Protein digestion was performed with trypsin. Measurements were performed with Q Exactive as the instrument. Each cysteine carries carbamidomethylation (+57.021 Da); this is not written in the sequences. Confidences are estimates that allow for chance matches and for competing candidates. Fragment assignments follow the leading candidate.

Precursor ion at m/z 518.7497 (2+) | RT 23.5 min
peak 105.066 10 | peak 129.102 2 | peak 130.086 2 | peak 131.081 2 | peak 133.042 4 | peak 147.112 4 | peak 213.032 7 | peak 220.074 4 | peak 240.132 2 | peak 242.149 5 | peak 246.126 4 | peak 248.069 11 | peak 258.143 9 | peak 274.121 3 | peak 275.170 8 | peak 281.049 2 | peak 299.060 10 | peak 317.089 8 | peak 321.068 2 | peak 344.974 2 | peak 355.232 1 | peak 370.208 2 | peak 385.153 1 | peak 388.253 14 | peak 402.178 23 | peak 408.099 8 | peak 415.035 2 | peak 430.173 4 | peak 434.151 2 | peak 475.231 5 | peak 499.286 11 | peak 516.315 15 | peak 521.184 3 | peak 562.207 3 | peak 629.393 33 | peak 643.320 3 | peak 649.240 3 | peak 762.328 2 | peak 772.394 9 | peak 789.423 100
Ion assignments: 147.112 (y1 +K), 275.170 (y2 +Q), 388.253 (y3 +I), 516.315 (y4 +Q), 629.393 (y5 +L), 789.423 (y6 +C), 475.231 (y7(2+) +C), 248.069 (b2 +SC), 408.099 (b3 +C), 521.184 (b4 +L), 649.240 (b5 +Q), 762.328 (b6 +I), 129.102 (y1-18), 130.086 (y1-17), 258.143 (y2-17), 499.286 (y4-17), 772.394 (y6-17), 220.074 (a2), 242.149 (LQ internal), 246.126 (CL-28 internal), 274.121 (CL internal), 321.068 (CC internal), 355.232 (LQI internal), 370.208 (QIQ internal), 402.178 (CLQ internal), 434.151 (CCL internal), 562.207 (CCLQ internal), 133.042 (imm(C(cam)))
Peptide candidates:
- SCCLQIQK, very high, 99%
Monoisotopic mass: 1035.4841 Da; Mass error: +0.7 ppm; Share of listed intensity explained: 85%; Order not shown by the fragments: none